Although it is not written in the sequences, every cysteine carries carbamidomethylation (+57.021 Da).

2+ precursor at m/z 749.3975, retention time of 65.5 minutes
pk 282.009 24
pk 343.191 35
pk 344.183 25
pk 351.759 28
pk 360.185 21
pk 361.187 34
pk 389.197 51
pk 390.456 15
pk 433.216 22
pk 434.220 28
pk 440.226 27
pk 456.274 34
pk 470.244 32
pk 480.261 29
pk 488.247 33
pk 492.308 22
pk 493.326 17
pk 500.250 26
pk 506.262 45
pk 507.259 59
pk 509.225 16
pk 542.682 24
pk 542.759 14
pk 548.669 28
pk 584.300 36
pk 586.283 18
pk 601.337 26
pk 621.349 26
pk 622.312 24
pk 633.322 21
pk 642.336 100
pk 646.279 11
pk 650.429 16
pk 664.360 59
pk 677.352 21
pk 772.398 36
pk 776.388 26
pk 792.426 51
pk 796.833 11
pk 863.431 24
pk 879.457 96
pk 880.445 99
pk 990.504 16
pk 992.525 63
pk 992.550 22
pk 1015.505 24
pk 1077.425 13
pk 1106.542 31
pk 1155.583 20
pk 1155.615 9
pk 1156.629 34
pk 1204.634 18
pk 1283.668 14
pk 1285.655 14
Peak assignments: y(4) 492.308, y(6) 664.360, y(7) 792.426, y(8) 879.457, y(8)^2+ 440.226, y(9) 992.550, y(10) 1155.615, y(11) 1283.668, y(11)^2+ 642.336, b(4) 506.262, b(11) 1204.634, y(11)-H2O^2+ 633.322, b(4)-H2O 488.247, b(5)-H2O 601.337
Candidate: TLQYLSQGDVVFK, probability 0.99
Intensity explained: 33%
Bonds covered: 8 of 12
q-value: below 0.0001
Source protein: Small ribosomal subunit protein mS25 (MRPS25, P82669)
Protein positions: 12-24
Protein's organism: Bos taurus
Residues whose order the peaks leave open: T1-L2, G8-D9, F12-K13

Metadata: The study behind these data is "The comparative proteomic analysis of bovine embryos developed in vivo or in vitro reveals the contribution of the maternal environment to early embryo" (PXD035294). The sample derives from Bos taurus. The study compares the proteome of bovine embryos developed in vivo (recovered from superovulated, inseminated donors) with embryos produced in vitro, to assess the maternal contribution to early development. Pools of 4 grade-1 embryos at five stages (4-6 cell, 8-12 cell, morula, compact morula, blastocyst) were analysed by label-free quantitative nanoLC-MS/MS, with 3-4 pools per origin and stage. The sample: material: pool of 4 embryos; time: blastocyst. Cleavage enzyme: trypsin. The mass spectrometer used for acquisition was timsTOF.